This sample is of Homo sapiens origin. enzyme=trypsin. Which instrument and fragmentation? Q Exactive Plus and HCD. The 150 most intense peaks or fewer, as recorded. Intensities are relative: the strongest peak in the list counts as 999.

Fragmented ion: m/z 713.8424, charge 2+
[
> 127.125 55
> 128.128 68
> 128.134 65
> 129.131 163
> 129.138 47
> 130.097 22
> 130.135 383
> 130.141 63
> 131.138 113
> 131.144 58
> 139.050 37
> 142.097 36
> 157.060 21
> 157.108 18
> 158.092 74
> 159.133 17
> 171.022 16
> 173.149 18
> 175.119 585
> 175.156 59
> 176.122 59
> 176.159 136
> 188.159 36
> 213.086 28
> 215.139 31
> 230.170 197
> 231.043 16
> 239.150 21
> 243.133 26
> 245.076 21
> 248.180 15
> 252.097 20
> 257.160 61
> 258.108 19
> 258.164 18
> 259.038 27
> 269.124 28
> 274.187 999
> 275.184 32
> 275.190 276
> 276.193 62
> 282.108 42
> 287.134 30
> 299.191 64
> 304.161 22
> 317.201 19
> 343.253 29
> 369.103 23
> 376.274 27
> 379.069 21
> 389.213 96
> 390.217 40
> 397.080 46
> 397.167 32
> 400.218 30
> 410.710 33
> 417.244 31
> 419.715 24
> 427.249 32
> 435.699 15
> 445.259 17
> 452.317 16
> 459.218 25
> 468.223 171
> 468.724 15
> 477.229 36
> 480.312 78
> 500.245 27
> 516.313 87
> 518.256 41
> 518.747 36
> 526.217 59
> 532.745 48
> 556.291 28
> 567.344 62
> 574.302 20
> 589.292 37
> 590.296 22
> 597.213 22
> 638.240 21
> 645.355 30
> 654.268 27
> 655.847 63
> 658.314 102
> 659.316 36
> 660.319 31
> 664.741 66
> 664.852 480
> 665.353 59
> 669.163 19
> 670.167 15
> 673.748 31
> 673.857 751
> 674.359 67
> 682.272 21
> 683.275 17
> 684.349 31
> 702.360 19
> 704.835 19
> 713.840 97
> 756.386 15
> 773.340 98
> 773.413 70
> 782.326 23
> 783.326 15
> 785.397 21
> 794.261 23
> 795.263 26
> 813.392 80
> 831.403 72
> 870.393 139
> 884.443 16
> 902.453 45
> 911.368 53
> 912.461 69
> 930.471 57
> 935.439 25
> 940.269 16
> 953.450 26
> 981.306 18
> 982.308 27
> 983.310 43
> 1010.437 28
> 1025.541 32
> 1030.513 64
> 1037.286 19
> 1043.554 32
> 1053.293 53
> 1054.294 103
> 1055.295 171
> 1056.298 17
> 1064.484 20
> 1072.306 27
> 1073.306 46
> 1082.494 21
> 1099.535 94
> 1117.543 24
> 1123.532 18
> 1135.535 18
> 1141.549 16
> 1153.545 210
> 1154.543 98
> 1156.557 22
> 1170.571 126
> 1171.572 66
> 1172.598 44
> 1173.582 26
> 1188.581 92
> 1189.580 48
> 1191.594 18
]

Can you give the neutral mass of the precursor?
Evaluating 2 × (m/z − 1.00728) gives 1425.670 Da.

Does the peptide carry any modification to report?
Yes, list a TMT 6/10/11-plex tag on the N-terminus and phosphorylation on S1.

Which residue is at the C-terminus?
That is arginine (R).

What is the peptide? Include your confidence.
(tmt)-S(ph)QEQEVLER
How sure: 99%

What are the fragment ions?
127.125 (reporter), 128.128 (reporter), 128.134 (reporter), 129.131 (reporter), 129.138 (reporter), 130.135 (reporter), 130.141 (reporter), 131.138 (reporter), 131.144 (reporter), 157.108 (y1-H2O), 158.092 (y1-NH3), 175.119 (y1), 176.122 (y1 isotope), 230.170 (cleaved tag), 287.134 (y2-NH3), 304.161 (y2), 397.167 (b1), 400.218 (y3-NH3), 417.244 (y3), 427.249 (b2-H3PO4), 516.313 (y4), 556.291 (b3-H3PO4), 645.355 (y5), 654.268 (b3), 664.852 (precursor-H3PO4++), 665.353 (precursor-H3PO4++ isotope), 684.349 (b4-H3PO4), 704.835 (precursor-H2O++), 713.840 (precursor++), 756.386 (y6-NH3), 773.413 (y6), 782.326 (b4), 783.326 (b4 isotope), 813.392 (b5-H3PO4), 884.443 (y7-H2O), 902.453 (y7), 911.368 (b5), 912.461 (b6-H3PO4), 1010.437 (b6), 1025.541 (b7-H3PO4), 1030.513 (y8)